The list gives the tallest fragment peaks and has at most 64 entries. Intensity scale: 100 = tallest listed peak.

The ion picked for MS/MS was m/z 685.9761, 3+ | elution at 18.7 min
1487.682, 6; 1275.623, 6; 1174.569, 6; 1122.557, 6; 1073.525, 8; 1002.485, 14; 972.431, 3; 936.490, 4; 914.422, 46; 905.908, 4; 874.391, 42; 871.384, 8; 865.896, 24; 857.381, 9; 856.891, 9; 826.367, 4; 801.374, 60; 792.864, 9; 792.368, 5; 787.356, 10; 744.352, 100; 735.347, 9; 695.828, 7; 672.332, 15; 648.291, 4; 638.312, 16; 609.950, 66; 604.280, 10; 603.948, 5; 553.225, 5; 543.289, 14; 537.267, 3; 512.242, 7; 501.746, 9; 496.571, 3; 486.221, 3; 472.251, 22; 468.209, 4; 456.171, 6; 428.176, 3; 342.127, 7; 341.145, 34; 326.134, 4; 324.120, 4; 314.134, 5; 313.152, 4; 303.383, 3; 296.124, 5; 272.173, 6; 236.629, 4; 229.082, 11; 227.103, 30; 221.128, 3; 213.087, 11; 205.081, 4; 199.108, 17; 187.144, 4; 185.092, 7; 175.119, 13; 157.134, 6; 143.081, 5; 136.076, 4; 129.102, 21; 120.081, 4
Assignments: 175.12 is y1, 185.09 is internal DP-28, 199.11 is internal PE-28, 213.09 is internal DP, 227.10 is internal PE, 229.08 is b2, 236.63 is y4^2, 296.12 is internal PDT-18, 314.13 is internal PDT, 324.12 is internal DPE-18, 326.13 is b3, 341.15 is internal PEN, 342.13 is internal DPE, 428.18 is internal NPDT, 456.17 is internal DPEN, 472.25 is y4, 486.22 is internal PDTTA, 501.75 is y9^2, 537.27 is y10^2, 543.29 is y5, 553.23 is internal PENPD, 609.95 is y17^3, 638.31 is y12^2, 648.29 is y18^3, 672.33 is y6, 695.83 is y13^2, 735.35 is y14-18^2, 744.35 is y14^2, 787.36 is y7, 792.37 is y15-18^2, 792.86 is y15-17^2, 801.37 is y15^2, 856.89 is y16-18^2, 857.38 is y16-17^2, 865.90 is y16^2, 874.39 is y8, 905.91 is y17-17^2, 914.42 is y17^2, 1002.49 is y9, 1073.53 is y10, 1174.57 is y11, 1275.62 is y12
Candidate peptides:
  [Acetyl]-ADPENPDTTAKSDEAPAER: almost certain
Modifications: acetylation on the N-terminus | Error: +1.7 ppm | Backbone bonds with an ion: 16 of 18 | Precursor neutral mass: 2054.906 Da | Stretches of unproven order: P16-E18

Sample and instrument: Proteolysis was carried out with trypsin. How were the ions fragmented? By HCD.